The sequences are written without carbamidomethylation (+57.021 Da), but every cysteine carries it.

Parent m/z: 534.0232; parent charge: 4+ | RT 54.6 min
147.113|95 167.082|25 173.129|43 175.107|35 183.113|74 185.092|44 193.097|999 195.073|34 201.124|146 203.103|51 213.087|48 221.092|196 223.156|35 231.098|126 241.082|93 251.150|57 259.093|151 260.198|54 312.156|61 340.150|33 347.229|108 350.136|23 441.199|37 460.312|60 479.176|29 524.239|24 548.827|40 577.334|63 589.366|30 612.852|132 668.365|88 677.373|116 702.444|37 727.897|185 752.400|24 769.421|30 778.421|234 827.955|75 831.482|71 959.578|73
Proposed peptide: GYEEVTTEAGHKELEISLK
Confidence in the match: 99%
Modifications: none
Theoretical neutral mass: 2132.0637 Da
Matched intensity: 91%
Bonds covered: 16 of 18
Order taken from the database: G1-Y2, L14-E15
Fragment ions: 147.113 is y1+, 173.129 is int(VT-CO), 175.107 is int(TT-CO), 183.113 is int(VT-H2O), 185.092 is int(TT-H2O), 193.097 is a2+, 201.124 is int(VT), 203.103 is int(TT), 213.087 is int(TE-H2O), 221.092 is b2+, 231.098 is int(TE), 241.082 is int(EE-H2O), 259.093 is int(EE), 260.198 is y2+, 347.229 is y3+, 350.136 is b3+, 460.312 is y4+, 479.176 is b4+, 548.827 is y9++, 577.334 is y10++, 612.852 is y11++, 668.365 is y12-H2O++, 677.373 is y12++, 702.444 is y6+, 727.897 is y13++, 769.421 is y14-H2O++, 778.421 is y14++, 827.955 is y15++, 831.482 is y7+, 959.578 is y8+

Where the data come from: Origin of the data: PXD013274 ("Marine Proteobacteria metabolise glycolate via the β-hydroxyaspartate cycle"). The sample is from Paracoccus denitrificans PD1222. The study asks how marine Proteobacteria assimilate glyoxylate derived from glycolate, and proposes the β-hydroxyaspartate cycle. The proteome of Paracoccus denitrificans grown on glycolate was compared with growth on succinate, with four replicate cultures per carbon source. Digestion of the proteins employed trypsin. Acquisition was done on Q Exactive.